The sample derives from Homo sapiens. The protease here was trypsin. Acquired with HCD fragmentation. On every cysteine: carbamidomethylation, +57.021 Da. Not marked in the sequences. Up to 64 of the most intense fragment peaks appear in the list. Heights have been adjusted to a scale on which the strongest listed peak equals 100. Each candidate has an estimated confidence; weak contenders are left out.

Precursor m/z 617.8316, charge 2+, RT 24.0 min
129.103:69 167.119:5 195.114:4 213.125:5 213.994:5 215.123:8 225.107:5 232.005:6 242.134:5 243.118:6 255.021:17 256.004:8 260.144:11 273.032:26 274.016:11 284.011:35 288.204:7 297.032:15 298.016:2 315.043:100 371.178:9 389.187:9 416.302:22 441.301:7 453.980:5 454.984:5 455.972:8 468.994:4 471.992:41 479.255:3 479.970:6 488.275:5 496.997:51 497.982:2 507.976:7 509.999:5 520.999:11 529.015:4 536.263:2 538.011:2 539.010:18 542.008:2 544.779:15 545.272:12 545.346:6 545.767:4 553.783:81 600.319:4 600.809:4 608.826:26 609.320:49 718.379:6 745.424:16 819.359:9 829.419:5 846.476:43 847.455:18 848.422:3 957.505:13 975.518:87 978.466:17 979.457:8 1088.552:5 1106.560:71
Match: KMETEAELRK
Posterior probability: 0.99
Formula: C51H91N15O18S; Precursor mass error: +8.0 ppm; Intensity explained: 53%; Cleavages seen: 7 of 9; Organism: Homo sapiens
Explained peaks: y8 (975.52), y9++ (553.78), y9 (1106.56), y1-H2O (129.10), precursor-NH3++ (609.32), y7 (846.48), precursor-H2O++ (608.83), y3 (416.30), y6 (745.42), b9++ (544.78), y8-H2O (957.51), y9-NH3++ (545.27), b2 (260.14), b3 (389.19), b3-H2O (371.18), b7 (819.36), y4 (545.35), b2-NH3 (243.12), b2-H2O (242.13), b9 (1088.55), y8-H2O++ (479.26), b9-NH3++ (536.26)